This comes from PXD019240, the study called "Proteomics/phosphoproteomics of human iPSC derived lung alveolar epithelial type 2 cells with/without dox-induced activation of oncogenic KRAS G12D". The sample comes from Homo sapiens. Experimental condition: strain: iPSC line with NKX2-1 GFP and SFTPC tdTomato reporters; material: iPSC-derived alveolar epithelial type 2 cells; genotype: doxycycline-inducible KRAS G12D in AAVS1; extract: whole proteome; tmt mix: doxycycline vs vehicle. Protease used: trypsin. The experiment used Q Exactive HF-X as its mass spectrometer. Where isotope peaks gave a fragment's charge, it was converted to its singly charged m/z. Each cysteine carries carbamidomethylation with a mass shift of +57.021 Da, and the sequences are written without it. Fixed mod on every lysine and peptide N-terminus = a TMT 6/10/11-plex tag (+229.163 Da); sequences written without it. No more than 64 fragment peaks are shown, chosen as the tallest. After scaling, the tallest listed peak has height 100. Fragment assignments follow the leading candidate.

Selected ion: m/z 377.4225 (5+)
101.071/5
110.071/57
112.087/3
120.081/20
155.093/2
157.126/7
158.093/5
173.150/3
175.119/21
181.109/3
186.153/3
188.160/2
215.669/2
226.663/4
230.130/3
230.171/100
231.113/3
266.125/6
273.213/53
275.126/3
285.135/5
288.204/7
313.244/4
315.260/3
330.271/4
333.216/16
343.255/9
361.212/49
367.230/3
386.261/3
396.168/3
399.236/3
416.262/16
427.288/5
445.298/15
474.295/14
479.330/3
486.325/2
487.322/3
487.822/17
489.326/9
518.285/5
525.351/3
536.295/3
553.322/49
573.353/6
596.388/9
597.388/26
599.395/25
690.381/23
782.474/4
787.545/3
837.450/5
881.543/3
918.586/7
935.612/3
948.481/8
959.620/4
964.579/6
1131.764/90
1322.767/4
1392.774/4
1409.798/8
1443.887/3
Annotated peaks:
- whole tag, 230.171
- Imm-H, 110.071
- y(4), 553.322
- b(1), 361.212
- y(5), 690.381
- y(1), 175.119
- Imm-F, 120.081
- a(1), 333.216
- y(3), 416.262
- b(2), 474.295
- y(9), 1409.798
- y(7)-NH3, 948.481
- b(4), 918.586
- y(2), 288.204
- int. SKQ, 573.353
- y(1)-NH3, 158.093
- Imm-Q, 101.071
- y(6), 837.450
- y(9)-NH3, 1392.774
- y(8), 1322.767
- y(3)-NH3, 399.236
- y(4)-NH3, 536.295
- Imm-R-NH3, 112.087
Putative peptide: MISKQFHHQLR (confidence 99%)
Theoretical neutral mass: 1882.0765 Da | Error: -0.2 ppm | Share of listed intensity explained: 54% | Bonds covered: 10 of 10 | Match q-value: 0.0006 | Measured neutral mass: 1882.076 Da | Residues whose order the peaks leave open: none